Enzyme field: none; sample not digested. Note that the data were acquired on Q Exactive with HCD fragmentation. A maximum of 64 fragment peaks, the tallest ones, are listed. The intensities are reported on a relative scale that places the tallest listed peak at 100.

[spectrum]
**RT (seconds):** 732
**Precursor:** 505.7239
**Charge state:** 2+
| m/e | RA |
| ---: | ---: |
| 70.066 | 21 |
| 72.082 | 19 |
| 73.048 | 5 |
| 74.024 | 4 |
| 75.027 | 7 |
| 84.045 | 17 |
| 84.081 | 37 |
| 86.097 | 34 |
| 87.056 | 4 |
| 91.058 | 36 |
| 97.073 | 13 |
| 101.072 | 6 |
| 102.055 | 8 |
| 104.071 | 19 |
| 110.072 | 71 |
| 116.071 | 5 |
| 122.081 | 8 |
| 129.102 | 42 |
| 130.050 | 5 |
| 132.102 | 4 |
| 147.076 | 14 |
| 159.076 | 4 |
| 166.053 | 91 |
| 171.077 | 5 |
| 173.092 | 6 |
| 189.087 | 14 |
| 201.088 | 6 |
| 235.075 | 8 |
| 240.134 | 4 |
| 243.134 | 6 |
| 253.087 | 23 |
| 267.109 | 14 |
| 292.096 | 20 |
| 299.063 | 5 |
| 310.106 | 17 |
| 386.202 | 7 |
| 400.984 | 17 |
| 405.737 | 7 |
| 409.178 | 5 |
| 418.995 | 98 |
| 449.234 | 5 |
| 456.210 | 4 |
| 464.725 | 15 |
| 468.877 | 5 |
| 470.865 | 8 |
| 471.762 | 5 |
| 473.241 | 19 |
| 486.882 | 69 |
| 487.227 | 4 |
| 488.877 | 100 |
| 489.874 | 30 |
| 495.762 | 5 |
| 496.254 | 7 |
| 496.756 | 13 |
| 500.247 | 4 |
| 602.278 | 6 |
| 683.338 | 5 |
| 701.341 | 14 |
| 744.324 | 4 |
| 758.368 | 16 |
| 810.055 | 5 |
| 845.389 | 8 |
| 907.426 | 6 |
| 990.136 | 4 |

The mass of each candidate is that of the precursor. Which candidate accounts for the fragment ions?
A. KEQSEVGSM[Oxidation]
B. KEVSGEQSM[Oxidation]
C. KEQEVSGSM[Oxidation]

Best fit: A
In terms of matched b and y ions, the counts are 10 for A, 4 for B and 7 for C.

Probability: 90%
Fragment ions:
- y1 +M[Oxidation], 166.053
- y2 +S, 253.087
- y3 +G, 310.106
- y4 +V, 409.178
- b3 +KEQ, 386.202
- b4 +S, 473.241
- b5 +E, 602.278
- b6 +V, 701.341
- b7 +G, 758.368
- b8 +S, 845.389
- y2-CH4SO, 189.087
- y2-H2O, 235.075
- y3-H2O, 292.096
- b2-H2O, 240.134
- b4-NH3, 456.210
- b6-H2O, 683.338
- imm. V, 72.082
- imm. E-H2O, 84.045
- imm. K-NH3, 84.081
- imm. Q, 101.072
- imm. E, 102.055